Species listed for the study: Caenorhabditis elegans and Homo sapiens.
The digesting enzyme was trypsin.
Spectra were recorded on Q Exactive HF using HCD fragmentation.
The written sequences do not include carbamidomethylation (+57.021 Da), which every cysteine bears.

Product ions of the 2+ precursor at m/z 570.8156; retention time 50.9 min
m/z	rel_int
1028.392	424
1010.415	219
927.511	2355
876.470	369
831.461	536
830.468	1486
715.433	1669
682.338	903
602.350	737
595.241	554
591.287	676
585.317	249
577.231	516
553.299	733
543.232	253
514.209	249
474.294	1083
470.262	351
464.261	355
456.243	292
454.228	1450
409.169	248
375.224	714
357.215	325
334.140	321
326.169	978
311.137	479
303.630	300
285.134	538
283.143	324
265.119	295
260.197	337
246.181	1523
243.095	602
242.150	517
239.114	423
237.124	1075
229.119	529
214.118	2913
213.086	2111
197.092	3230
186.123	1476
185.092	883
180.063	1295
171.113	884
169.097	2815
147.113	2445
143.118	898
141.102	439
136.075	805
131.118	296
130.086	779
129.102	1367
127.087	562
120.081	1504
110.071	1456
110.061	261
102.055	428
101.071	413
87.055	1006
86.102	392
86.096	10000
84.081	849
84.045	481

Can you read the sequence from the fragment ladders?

A neutral mass of 1139.617 Da follows from the precursor at m/z 570.8156 with charge 2+.

Reading the y ions from the C-terminus, with water plus a proton (19.018) as the start:
y1 147.113: +128.095 = K
y2 246.181: +99.068 = V
y3 375.224: +129.043 = E
y4 474.294: +99.070 = V
y5 602.350: +128.056 = Q
y6 715.433: +113.083 = L/I
y7 830.468: +115.035 = D
y8 927.511: +97.043 = P
Gap from the last y ion to MH+: 213.11 = possibly G + R, or N + V

What the steps support is [gap 213.11]PDLQVEVK; they leave the rest open. L is written for L/I.

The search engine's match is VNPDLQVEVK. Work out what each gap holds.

Gap 213.11 -> VN (213.111)
Peptide mass: 1139.619 Da (calculated).

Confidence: 99%
Labelled peaks: y1 = 147.113 | y2 = 246.181 | y3 = 375.224 | y4 = 474.294 | y5 = 602.350 | y6 = 715.433 | y7 = 830.468 | y8 = 927.511 | y8²⁺ = 464.261 | b2 = 214.118 | y1-H2O = 129.102 | y1-NH3 = 130.086 | y3-H2O = 357.215 | y5-NH3 = 585.317 | b2-NH3 = 197.092 | b4-NH3 = 409.169 | a2 = 186.123 | internal-PD-CO = 185.092 | internal-PD = 213.086 | internal-DL = 229.119 | internal-LQ = 242.150 | internal-PDL = 326.169 | internal-PDLQ = 454.228 | internal-DLQV = 456.243 | internal-LQVE = 470.262 | internal-PDLQV = 553.299 | internal-PDLQVE = 682.338 | immonium E-H2O = 84.045 | immonium K-NH3 = 84.081 | immonium L/I = 86.096 | immonium N = 87.055 | immonium Q = 101.071 | immonium E = 102.055